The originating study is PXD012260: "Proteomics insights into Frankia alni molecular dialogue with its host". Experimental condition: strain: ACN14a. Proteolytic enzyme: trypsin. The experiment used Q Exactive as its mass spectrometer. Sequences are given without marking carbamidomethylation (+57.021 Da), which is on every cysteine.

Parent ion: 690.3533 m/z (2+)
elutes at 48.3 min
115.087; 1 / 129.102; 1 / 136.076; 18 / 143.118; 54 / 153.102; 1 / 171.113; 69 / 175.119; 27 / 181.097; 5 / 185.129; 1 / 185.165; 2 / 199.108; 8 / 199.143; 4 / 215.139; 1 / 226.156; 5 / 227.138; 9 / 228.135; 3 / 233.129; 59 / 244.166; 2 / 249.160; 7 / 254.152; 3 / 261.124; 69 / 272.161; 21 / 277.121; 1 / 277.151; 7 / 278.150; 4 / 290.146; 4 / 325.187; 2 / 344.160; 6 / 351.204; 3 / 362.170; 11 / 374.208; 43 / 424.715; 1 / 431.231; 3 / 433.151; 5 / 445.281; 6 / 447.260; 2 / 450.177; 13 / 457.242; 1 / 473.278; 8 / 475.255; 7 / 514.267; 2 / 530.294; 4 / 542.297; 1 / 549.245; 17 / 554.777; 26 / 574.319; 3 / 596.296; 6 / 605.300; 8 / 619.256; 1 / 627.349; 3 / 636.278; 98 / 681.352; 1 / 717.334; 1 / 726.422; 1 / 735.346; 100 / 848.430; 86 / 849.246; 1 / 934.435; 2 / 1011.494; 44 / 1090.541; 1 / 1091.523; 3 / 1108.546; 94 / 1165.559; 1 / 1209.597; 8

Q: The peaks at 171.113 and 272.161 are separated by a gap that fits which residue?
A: Measured gap 101.048 versus residue mass 101.048: a match to threonine (T).

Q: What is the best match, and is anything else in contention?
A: GITPYLVSVCDR - 99%

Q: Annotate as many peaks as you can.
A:
136.076,imm Y
143.118,a2
153.102,b2-H2O
171.113,b2
175.119,y1
181.097,int TP-H2O
199.108,int TP
215.139,int IT
233.129,int PY-CO
244.166,a3
254.152,b3-H2O
261.124,int PY
272.161,b3
290.146,y2
344.160,int TPY-H2O
351.204,b4-H2O
362.170,int TPY
374.208,int PYL
424.715,y7^2+
433.151,y3-NH3
450.177,y3
473.278,int PYLV
475.255,int ITPY
514.267,b5-H2O
549.245,y4
554.777,y9^2+
596.296,y10-H2O^2+
605.300,y10^2+
619.256,y5-NH3
627.349,b6-H2O
636.278,y5
681.352,parent-H2O^2+
717.334,y6-H2O
726.422,b7-H2O
735.346,y6
848.430,y7
1011.494,y8
1091.523,y9-NH3
1108.546,y9
1209.597,y10